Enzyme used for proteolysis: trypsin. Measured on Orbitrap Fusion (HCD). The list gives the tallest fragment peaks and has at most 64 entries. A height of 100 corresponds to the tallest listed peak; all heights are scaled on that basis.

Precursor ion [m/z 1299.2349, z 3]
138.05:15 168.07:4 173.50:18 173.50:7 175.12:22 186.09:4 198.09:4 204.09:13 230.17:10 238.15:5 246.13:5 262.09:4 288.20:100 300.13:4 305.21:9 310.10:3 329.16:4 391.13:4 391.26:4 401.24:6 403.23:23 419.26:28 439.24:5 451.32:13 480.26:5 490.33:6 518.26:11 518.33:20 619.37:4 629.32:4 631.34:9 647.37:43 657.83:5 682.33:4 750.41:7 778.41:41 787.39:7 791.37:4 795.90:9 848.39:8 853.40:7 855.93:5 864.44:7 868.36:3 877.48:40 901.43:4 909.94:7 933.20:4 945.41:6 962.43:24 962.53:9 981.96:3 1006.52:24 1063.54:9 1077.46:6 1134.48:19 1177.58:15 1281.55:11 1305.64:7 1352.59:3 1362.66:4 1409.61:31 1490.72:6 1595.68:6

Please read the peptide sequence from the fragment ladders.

In neutral form, the 3+ precursor at m/z 1299.2349 has a mass of 3894.683 Da.

y fragments, read from the C-terminus, starting with one water and one proton (19.018):
y1 175.12: +156.10 = R
y2 288.20: +113.08 = L/I
y3 403.23: +115.03 = D
y4 518.26: +115.03 = D
y5 631.34: +113.08 = L/I
y6 791.37: +160.03 = C(+57.02)
y7 848.39: +57.02 = G
y8 962.43: +114.04 = N
y9 1077.46: +115.03 = D
y10 1134.48: +57.02 = G
y11 1281.55: +147.07 = F
y12 1352.59: +71.04 = A
y13 1409.61: +57.02 = G
y14 1595.68: +186.07 = W
Final y -> MH+: 2300.01 = a gap, not read here

b ions in order from the N-terminus, measured from a proton (1.007):
b1 419.26: +418.25 = N with the terminal +304.21
b2 518.33: +99.07 = V
b3 647.37: +129.04 = E
b4 778.41: +131.04 = M
b5 877.48: +99.07 = V
b6 1006.52: +129.04 = E
b7 1063.54: +57.02 = G
b8 1177.58: +114.04 = N
b9 1305.64: +128.06 = Q
b10 1362.66: +57.02 = G
b11 1490.72: +128.06 = Q

From b 1490.72, y 1595.68 and the neutral mass: 810.30 = a gap, not read here

Result: [TMTpro]-NVEMVEGNQGQ<810.30>WGAFGDNGC[Carbamidomethyl]LDDLR, incomplete where a mass is shown. L stands for leucine or isoleucine, which have the same mass.

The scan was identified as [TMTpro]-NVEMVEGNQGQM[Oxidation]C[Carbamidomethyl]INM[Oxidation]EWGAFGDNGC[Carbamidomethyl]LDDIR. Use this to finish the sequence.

810.30 Da is M[Oxidation]C[Carbamidomethyl]INM[Oxidation]E, whose residues add up to 810.271.
Its calculated mass is 3894.670 Da, and the precursor gives 3894.683.

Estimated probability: 99%
Assigned peaks: y1 (175.12), int. QG (186.09), int. NM[Oxidation] (262.09), y2 (288.20), int. GNQ (300.13), intact tag (305.21), int. NM[Oxidation]E (391.13), a1 (391.26), y3 (403.23), b1 (419.26), a2 (490.33), y4 (518.26), b2 (518.33), a3 (619.37), y5 (631.34), b3 (647.37), a4 (750.41), b4 (778.41), y6 (791.37), y7 (848.39), b5 (877.48), y8-NH3 (945.41), y8 (962.43), b6 (1006.52), b7 (1063.54), y9 (1077.46), y10 (1134.48), b8 (1177.58), y11 (1281.55), b9 (1305.64), y12 (1352.59), b10 (1362.66), y13 (1409.61), b11 (1490.72), y14 (1595.68)